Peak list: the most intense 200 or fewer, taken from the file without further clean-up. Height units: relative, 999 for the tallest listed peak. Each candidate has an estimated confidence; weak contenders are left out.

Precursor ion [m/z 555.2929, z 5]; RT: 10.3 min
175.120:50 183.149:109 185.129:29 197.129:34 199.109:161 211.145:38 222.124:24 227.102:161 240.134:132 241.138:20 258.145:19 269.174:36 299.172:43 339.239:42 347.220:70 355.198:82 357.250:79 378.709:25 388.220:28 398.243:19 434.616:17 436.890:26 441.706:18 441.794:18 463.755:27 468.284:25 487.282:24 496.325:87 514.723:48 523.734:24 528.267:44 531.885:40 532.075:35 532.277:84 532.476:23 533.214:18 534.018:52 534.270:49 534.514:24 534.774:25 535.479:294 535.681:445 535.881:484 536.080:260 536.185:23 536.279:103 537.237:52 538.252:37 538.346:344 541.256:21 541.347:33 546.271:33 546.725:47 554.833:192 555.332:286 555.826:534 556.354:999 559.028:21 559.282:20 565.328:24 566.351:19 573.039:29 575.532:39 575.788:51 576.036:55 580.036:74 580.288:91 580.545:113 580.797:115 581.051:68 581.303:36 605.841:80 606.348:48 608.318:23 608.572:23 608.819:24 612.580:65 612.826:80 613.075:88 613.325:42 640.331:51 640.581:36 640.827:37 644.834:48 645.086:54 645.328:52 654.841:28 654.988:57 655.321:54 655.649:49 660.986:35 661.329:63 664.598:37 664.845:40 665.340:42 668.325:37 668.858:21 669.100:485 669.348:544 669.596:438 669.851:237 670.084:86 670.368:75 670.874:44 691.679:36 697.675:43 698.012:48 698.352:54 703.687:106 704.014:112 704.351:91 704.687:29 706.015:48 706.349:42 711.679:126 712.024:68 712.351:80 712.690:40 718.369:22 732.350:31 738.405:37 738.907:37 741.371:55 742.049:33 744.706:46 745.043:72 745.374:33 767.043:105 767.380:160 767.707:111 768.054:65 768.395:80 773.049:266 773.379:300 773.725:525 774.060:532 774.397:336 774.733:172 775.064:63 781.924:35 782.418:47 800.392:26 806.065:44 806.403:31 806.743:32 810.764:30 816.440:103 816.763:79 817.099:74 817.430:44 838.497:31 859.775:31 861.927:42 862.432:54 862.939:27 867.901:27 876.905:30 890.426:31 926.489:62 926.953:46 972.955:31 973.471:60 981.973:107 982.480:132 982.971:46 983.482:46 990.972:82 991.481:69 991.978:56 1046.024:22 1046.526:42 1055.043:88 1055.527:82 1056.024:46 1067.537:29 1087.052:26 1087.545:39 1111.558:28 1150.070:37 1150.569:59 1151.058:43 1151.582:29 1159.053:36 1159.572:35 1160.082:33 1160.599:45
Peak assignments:
- y3 +PIK, 357.250
- y8, 838.497
- y11++ +SER, 605.841
- y13++ +HQ, 738.405
- y14++ +S, 781.924
- y15++ +C[Carbamidomethyl], 861.927
- y17++ +EE, 990.972
- y17+++, 660.986
- y18++ +K, 1055.043
- y18+++, 703.687
- y19++ +I, 1111.558
- y19+++, 741.371
- y20+++ +P, 773.725
- y21+++ +K, 816.440
- y23^5 +PE, 535.479
- b2 +VP, 197.129
- b19+++, 744.706
- b21+++ +PS, 806.065
- y3-H2O, 339.239
- y17-H2O++, 981.973
- y18-H2O++, 1046.024
- y18-NH3++, 1046.526
- b11-H2O++, 640.331
- y23^5 isotope, 535.681
- y23^5 2nd isotope, 535.881
- y23^5 3rd isotope, 536.080
- y11++ isotope, 606.348
- y13++ isotope, 738.907
- b19+++ isotope, 745.043
- b19+++ 2nd isotope, 745.374
- y20+++ isotope, 774.060
- y20+++ 2nd isotope, 774.397
- y20+++ 3rd isotope, 774.733
- b21+++ isotope, 806.403
- b21+++ 2nd isotope, 806.743
- y15++ isotope, 862.432
- y15++ 2nd isotope, 862.939
- y17-H2O++ isotope, 982.480
- y17++ isotope, 991.481
- y17++ 2nd isotope, 991.978
Assignment: VPEKPIKEEC[Carbamidomethyl]SHQSERPVTPSPIK
Reliability: 99%
Other contenders: -
Mods: carbamidomethylation on C10
Elemental formula: C120H198N34O39S
Theoretical neutral mass: 2771.4276 Da
Backbone bonds with an ion: 14 of 23
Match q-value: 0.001
Order not shown by the fragments: H12-Q13, S14-R16, P17-T19, P20-S21, P22-K24

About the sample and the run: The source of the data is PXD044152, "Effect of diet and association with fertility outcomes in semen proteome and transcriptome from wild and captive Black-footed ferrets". Origin (species): Mustela nigripes. Sample details: material: semen (pooled by diet group); method: C18 nanoLC 60 min, Orbitrap Exploris 480, data-dependent acquisition. The proteins had been digested by trypsin.